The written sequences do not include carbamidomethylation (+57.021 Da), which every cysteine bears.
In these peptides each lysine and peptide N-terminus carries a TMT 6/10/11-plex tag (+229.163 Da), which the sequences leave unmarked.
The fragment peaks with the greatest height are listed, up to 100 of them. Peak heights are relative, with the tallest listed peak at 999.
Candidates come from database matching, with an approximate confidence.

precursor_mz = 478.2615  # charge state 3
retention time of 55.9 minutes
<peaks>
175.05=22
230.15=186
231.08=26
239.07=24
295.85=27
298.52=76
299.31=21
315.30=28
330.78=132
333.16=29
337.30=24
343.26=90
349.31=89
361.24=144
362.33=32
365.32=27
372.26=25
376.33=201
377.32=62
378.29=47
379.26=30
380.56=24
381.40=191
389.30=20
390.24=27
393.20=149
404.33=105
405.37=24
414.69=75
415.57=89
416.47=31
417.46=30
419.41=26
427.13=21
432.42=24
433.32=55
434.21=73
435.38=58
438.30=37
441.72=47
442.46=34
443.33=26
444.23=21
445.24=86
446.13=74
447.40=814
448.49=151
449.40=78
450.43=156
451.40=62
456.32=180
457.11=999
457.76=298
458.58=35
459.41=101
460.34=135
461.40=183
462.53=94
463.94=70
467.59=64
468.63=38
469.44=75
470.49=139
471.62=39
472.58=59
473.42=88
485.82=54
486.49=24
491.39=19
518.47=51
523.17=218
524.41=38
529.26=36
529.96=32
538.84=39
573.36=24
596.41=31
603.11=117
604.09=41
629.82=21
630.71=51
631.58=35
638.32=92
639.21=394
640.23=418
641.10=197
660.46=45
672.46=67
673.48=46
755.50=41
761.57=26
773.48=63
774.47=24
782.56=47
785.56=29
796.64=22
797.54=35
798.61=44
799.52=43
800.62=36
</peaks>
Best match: MDPVTHM[Oxidation]K
Match probability: 0.90
Molecular formula: C56[13C]8H107N13[15N]2O17S2 | Precursor mass error: +0.5 ppm | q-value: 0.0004 | Measured neutral mass: 1431.763 Da
Matched peaks: 330.78 [y3(2+)] | 361.24 [b1] | 362.33 [b1 M+1] | 376.33 [y1] | 377.32 [y1 M+1] | 381.40 [y4(2+)] | 470.49 [y6-18(2+)] | 523.17 [y2] | 573.36 [b3] | 660.46 [y3] | 672.46 [b4] | 773.48 [b5] | 774.47 [b5 M+1]

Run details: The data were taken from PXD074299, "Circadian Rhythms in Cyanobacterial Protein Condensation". Sample source (organism): Synechococcus elongatus PCC 7942 = FACHB-805. Proteins were digested with trypsin. Measured on Orbitrap Fusion Lumos (CID). Fragment masses are of low resolution, good to about 0.5 m/z.